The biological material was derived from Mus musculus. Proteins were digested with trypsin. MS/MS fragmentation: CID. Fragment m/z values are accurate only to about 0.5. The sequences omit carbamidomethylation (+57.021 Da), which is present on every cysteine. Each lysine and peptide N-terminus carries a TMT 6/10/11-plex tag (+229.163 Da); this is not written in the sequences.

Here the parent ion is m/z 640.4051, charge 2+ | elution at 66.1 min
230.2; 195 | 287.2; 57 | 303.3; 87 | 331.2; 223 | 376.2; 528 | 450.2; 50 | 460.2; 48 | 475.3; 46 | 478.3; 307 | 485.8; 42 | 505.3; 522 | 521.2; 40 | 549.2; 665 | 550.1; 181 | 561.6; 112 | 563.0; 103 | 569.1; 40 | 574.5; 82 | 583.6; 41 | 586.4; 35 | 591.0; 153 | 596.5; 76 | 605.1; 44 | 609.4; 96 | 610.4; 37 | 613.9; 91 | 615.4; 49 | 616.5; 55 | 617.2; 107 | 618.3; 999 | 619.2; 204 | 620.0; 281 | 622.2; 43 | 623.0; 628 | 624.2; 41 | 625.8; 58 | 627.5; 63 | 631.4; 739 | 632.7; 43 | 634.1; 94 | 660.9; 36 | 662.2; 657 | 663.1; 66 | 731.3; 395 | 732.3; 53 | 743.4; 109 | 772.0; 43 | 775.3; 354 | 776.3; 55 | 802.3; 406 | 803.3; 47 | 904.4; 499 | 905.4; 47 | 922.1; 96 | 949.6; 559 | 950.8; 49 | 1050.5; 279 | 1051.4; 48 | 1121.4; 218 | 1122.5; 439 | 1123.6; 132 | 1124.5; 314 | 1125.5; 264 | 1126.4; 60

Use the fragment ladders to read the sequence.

At charge 2+, a precursor m/z of 640.4051 gives a neutral mass of 1278.796 Da.

The y ions, taken from the C-terminus, build up from water plus a proton (19.018):
y1 376.2: +357.2 = K(+229.16)
y2 505.3: +129.1 = E
y3 618.3: +113.0 = L/I
y4 731.3: +113.0 = L/I
y5 802.3: +71.0 = A
y6 949.6: +147.3 = F
From the final y ion to the whole peptide (MH+): 330.2 = T with the terminal +229.16

b ions, from the N-terminus, starting at a proton (1.007):
b1 331.2: +330.2 = T with the terminal +229.16
b2 478.3: +147.1 = F
b3 549.2: +70.9 = A
b4 662.2: +113.0 = L/I
b5 775.3: +113.1 = L/I
b6 904.4: +129.1 = E
Remaining mass between the last b ion and MH+ - H2O: 357.4 = K(+229.16)

The match is the peptide TFAILEK. Its calculated mass is 1278.795 Da. The steps do not tell L from I, so the letters chosen there are not shown by the ladders.

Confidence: confident, 99%
Fragment assignments: [(303.3, "a1"), (331.2, "b1"), (376.2, "y1"), (450.2, "a2"), (460.2, "b2-18"), (475.3, "y6^2"), (478.3, "b2"), (505.3, "y2"), (521.2, "a3"), (549.2, "b3"), (550.1, "b3 13C"), (618.3, "y3"), (619.2, "y3 13C"), (631.4, "p-18^2"), (662.2, "b4"), (663.1, "b4 13C"), (731.3, "y4"), (732.3, "y4 13C"), (775.3, "b5"), (776.3, "b5 13C"), (802.3, "y5"), (803.3, "y5 13C"), (904.4, "b6"), (905.4, "b6 13C"), (949.6, "y6")]